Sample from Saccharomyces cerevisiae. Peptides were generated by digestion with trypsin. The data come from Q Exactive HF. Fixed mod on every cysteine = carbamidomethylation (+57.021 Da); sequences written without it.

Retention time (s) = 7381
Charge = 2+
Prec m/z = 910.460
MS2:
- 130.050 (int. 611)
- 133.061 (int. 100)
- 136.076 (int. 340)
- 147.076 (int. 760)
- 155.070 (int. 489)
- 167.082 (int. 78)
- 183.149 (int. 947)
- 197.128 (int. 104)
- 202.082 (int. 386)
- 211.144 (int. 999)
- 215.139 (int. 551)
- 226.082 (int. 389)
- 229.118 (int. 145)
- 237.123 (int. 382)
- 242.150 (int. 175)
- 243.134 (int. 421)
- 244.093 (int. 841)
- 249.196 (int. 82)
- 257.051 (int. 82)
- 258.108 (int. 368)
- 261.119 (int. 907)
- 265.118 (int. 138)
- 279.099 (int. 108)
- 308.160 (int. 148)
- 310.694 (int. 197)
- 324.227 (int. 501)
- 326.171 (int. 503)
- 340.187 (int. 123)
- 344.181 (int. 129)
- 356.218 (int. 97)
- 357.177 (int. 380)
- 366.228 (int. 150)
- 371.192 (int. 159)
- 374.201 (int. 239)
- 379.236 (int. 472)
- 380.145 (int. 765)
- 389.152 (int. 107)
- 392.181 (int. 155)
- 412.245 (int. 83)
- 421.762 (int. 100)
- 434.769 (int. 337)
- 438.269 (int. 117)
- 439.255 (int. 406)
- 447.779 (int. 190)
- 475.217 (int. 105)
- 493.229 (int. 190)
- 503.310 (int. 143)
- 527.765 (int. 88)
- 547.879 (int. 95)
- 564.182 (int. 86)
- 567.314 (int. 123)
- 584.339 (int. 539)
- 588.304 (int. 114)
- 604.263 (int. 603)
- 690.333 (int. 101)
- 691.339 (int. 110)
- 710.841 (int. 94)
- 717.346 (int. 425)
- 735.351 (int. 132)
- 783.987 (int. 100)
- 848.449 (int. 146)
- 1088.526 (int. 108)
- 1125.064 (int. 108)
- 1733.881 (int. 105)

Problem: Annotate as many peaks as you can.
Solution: 130.050 (y1-NH3); 136.076 (Imm-Y); 147.076 (y1); 183.149 (internal PL-CO); 211.144 (internal PL); 215.139 (a2); 229.118 (internal DL); 237.123 (internal TY-CO); 242.150 (internal LQ); 243.134 (b2); 244.093 (y2-NH3); 258.108 (internal QE); 261.119 (y2); 265.118 (internal TY); 279.099 (internal YD); 324.227 (internal PLL); 326.171 (b3-H2O); 344.181 (b3); 357.177 (y3-NH3); 371.192 (internal LQE); 374.201 (y3); 380.145 (internal TYD); 392.181 (internal YDL); 438.269 (internal PLLN); 493.229 (internal LTYD); 567.314 (y5-NH3); 584.339 (y5); 604.263 (b5-H2O); 717.346 (b6-H2O); 735.351 (b6)

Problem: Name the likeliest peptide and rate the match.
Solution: ELTYDLLQEMPLLNQ (secure)

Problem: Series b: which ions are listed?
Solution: b2, b3 and b6.

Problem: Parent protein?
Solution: Lanosterol 14-alpha demethylase CYP51 (ERG11, P10614), residues 354 to 368.

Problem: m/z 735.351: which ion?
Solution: m/z 735.351 is due to b6, that is, the first 6 residues (ELTYDL), charge 1+.

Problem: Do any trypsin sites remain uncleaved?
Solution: No missed sites.